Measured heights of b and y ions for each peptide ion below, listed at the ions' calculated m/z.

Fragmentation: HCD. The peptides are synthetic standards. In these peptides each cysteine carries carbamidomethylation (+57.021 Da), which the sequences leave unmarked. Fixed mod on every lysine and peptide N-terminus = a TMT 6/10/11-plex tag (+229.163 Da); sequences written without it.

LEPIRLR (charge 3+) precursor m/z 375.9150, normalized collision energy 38
BEGIN PEAKS
327.72(1.00) y5^2
472.30(0.94) b2
343.25(0.80) b1
175.12(0.54) y1
288.20(0.28) y2
444.30(0.26) y3
392.25(0.12) y6^2
654.44(0.10) y5
419.77(0.09) b5^2
569.35(0.07) b3
222.66(0.04) y3^2
279.20(0.04) y4^2
682.43(0.03) b4
557.39(0.02) y4
783.48(0.02) y6
END PEAKS

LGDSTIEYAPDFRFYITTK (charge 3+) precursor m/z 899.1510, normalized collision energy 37
BEGIN PEAKS
652.88(1.00) y8^2
515.30(0.36) b3
376.28(0.29) y1
945.51(0.23) b7
343.25(0.16) b1
578.37(0.16) y3
703.38(0.13) b5
691.46(0.11) y4
816.47(0.11) b6
1108.57(0.11) b8
1179.61(0.11) b9
875.97(0.09) y12^2
1001.59(0.09) y6
1091.08(0.08) y16^2
400.28(0.07) b2
477.32(0.07) y2
579.35(0.05) y7^2
602.33(0.05) b4
1177.10(0.05) y18^2
1391.69(0.05) b11
758.92(0.04) y10^2
854.52(0.04) y5
940.49(0.04) y13^2
847.93(0.03) b13^2
997.04(0.03) y14^2
1304.76(0.03) y8
END PEAKS

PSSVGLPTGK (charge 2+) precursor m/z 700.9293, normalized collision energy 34
BEGIN PEAKS
631.40(1.00) y4
770.46(0.47) b6
657.38(0.39) b5
801.50(0.30) y6
501.29(0.23) b3
600.36(0.23) b4
433.30(0.14) y2
414.26(0.13) b2
376.28(0.12) y1
744.48(0.10) y5
900.57(0.06) y7
987.60(0.06) y8
534.34(0.05) y3
1074.64(0.05) y9
968.56(0.03) b8
END PEAKS

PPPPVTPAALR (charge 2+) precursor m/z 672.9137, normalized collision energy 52
BEGIN PEAKS
175.12(1.00) y1
327.22(0.37) b1
527.33(0.28) y5
288.20(0.10) y2
824.50(0.10) y8
424.28(0.09) b2
921.55(0.09) y9
1018.60(0.09) y10
359.24(0.08) y3
717.45(0.08) b5
628.38(0.06) y6
264.17(0.05) y5^2
818.50(0.04) b6
430.28(0.03) y4
727.45(0.03) y7
521.33(0.01) b3
1170.71(0.01) b10
END PEAKS

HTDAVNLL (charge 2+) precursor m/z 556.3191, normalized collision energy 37
BEGIN PEAKS
327.67(1.00) b4^2
654.34(0.47) b4
434.23(0.37) b6^2
583.30(0.31) b3
377.21(0.26) b5^2
753.41(0.24) b5
867.45(0.24) b6
468.28(0.10) b2
245.19(0.06) y2
490.77(0.06) b7^2
367.23(0.04) b1
132.10(0.02) y1
END PEAKS

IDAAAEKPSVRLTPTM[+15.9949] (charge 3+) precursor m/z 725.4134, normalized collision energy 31
BEGIN PEAKS
579.35(1.00) b7^2
458.28(0.62) b2
364.15(0.38) y3
166.05(0.25) y1
343.25(0.25) b1
671.39(0.25) b5
687.90(0.25) y10^2
720.93(0.12) b10^2
800.44(0.12) b6
858.98(0.12) y14^2
END PEAKS

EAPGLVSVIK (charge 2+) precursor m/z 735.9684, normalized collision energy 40
BEGIN PEAKS
359.21(1.00) b1
430.25(0.62) b2
376.28(0.53) y1
489.36(0.33) y2
675.46(0.29) y4
697.41(0.23) b5
584.32(0.20) b4
1041.69(0.16) y8
796.48(0.15) b6
883.51(0.14) b7
588.43(0.11) y3
774.53(0.11) y5
982.58(0.06) b8
527.30(0.05) b3
1112.72(0.05) y9
887.61(0.04) y6
944.63(0.04) y7
1095.66(0.04) b9
END PEAKS

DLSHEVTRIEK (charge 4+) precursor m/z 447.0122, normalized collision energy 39
BEGIN PEAKS
552.33(1.00) y7^2
545.31(0.78) b3
487.81(0.68) y6^2
345.20(0.66) b1
458.28(0.46) b2
414.25(0.22) y8^3
376.28(0.20) y1
505.32(0.20) y2
406.21(0.19) b5^2
341.69(0.18) b4^2
438.28(0.18) y5^2
620.86(0.14) y8^2
618.40(0.12) y3
443.26(0.05) y9^3
664.38(0.05) y9^2
455.75(0.04) b6^2
682.37(0.04) b4
387.76(0.03) y4^2
389.88(0.02) b8^3
470.59(0.02) b10^3
480.95(0.01) y10^3
584.32(0.01) b8^2
END PEAKS

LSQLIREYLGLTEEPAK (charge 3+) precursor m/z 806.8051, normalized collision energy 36
BEGIN PEAKS
544.37(1.00) y3
938.02(0.51) b14^2
673.41(0.29) y4
376.28(0.28) y1
873.50(0.28) b13^2
1038.58(0.23) y16^2
903.50(0.19) y6
343.25(0.17) b1
758.46(0.16) b11^2
701.92(0.14) b10^2
802.45(0.14) y5
874.49(0.14) y13^2
1073.60(0.14) y8
808.98(0.13) b12^2
272.69(0.12) y3^2
671.43(0.12) b4
447.31(0.11) y2
558.34(0.08) b3
616.86(0.08) b8^2
470.81(0.07) b6^2
535.33(0.06) b7^2
430.29(0.05) b2
986.55(0.05) b15^2
1016.58(0.05) y7
1022.07(0.05) b16^2
1186.69(0.05) y9
931.04(0.04) y14^2
995.06(0.04) y15^2
1349.75(0.04) y10
1875.04(0.04) b14
817.95(0.03) y12^2
1345.80(0.03) b9
1402.83(0.03) b10
1515.91(0.03) b11
940.61(0.02) b6
1232.72(0.02) b8
1478.79(0.02) y11
1746.00(0.02) b13
1616.96(0.01) b12
END PEAKS

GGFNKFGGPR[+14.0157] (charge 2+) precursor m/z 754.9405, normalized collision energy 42
BEGIN PEAKS
189.13(1.00) y1
287.19(0.51) b1
605.32(0.51) b4
612.35(0.49) b8^2
491.28(0.39) b3
344.21(0.36) b2
583.84(0.35) b7^2
286.19(0.27) y2
547.30(0.26) y5
555.33(0.25) b6^2
962.58(0.22) b5
1109.65(0.19) b6
1166.67(0.19) b7
1223.69(0.18) b8
400.23(0.16) y4
481.79(0.13) b5^2
END PEAKS

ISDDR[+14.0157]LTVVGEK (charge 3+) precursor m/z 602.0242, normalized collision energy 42
BEGIN PEAKS
562.34(1.00) y3
545.31(0.76) b3
630.38(0.65) y9^2
661.41(0.62) y4
376.28(0.41) y1
660.34(0.37) b4
572.87(0.36) y8^2
343.25(0.24) b1
861.52(0.23) y6
760.48(0.21) y5
415.73(0.14) b5^2
505.32(0.14) y2
430.29(0.11) b2
974.61(0.11) y7
522.80(0.08) b7^2
572.33(0.08) b8^2
621.87(0.08) b9^2
714.90(0.08) b11^2
731.41(0.08) y11^2
472.27(0.05) b6^2
650.38(0.04) b10^2
687.89(0.03) y10^2
1428.79(0.03) b11
830.46(0.02) b5
END PEAKS

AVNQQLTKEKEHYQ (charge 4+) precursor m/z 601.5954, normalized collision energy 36
BEGIN PEAKS
653.06(1.00) b11^3
514.32(0.88) b3
400.28(0.84) b2
698.75(0.62) b12^3
301.21(0.52) b1
760.93(0.51) y8^2
817.47(0.45) y9^2
642.38(0.42) b4
610.05(0.30) b10^3
770.44(0.25) b5
710.40(0.16) y7^2
447.20(0.13) y3
310.14(0.12) y2
881.50(0.11) y10^2
147.08(0.07) y1
735.94(0.06) b9^2
545.32(0.05) y9^3
507.62(0.04) y8^3
933.50(0.04) y5
576.24(0.03) y4
671.42(0.03) b8^2
883.52(0.03) b6
1062.54(0.03) y6
467.25(0.02) y5^2
588.00(0.02) y10^3
701.72(0.02) y13^3
1002.55(0.02) y12^2
473.94(0.01) y7^3
END PEAKS

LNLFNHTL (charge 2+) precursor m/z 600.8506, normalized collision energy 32
BEGIN PEAKS
831.49(1.00) b5
535.30(0.48) b7^2
484.78(0.45) b6^2
717.45(0.32) b4
570.38(0.28) b3
370.21(0.14) y3
233.15(0.13) y2
343.25(0.13) b1
457.30(0.10) b2
132.10(0.08) y1
968.55(0.05) b6
484.25(0.04) y4
END PEAKS

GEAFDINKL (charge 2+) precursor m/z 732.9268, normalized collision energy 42
BEGIN PEAKS
749.37(1.00) b5
416.23(0.58) b2
487.27(0.34) b3
603.40(0.27) y3
287.19(0.25) b1
716.49(0.21) y4
489.36(0.18) y2
634.34(0.15) b4
862.45(0.12) b6
976.49(0.11) b7
831.51(0.07) y5
978.58(0.04) y6
1049.62(0.04) y7
667.38(0.03) b8^2
END PEAKS